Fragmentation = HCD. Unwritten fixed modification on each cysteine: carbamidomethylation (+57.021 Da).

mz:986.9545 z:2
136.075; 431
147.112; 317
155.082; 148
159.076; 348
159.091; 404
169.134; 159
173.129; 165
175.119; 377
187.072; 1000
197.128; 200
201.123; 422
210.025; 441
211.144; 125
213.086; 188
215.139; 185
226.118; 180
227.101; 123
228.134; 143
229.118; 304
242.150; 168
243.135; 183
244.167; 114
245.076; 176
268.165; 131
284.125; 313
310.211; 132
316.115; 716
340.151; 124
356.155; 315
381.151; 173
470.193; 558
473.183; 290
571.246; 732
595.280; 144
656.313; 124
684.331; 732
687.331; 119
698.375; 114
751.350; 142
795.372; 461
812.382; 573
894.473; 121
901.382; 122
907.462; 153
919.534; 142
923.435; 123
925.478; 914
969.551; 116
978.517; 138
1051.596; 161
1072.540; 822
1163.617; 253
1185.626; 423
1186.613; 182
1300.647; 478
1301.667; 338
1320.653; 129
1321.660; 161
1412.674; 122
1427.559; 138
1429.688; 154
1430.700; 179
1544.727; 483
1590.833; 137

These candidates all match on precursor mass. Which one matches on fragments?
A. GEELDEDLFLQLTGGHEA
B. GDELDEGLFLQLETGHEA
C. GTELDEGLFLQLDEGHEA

Choice A (GEELDEDLFLQLTGGHEA).

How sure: probable
Peak annotations:
a2 159.076
b2 187.072
LT-H2O internal 197.128
LD-CO internal 201.123
LT internal 215.139
LD internal 229.118
LQ internal 242.150
EL internal 243.135
DE internal 245.076
b3 316.115
y3 356.155
GGHE internal 381.151
y5 470.193
y6 571.246
y7 684.331
y8-NH3 795.372
y8 812.382
b8 901.382
y9-H2O 907.462
y9 925.478
y10 1072.540
y11 1185.626
y12 1300.647
y13-NH3 1412.674
y13 1429.688
y13 M+1 1430.700
y14 1544.727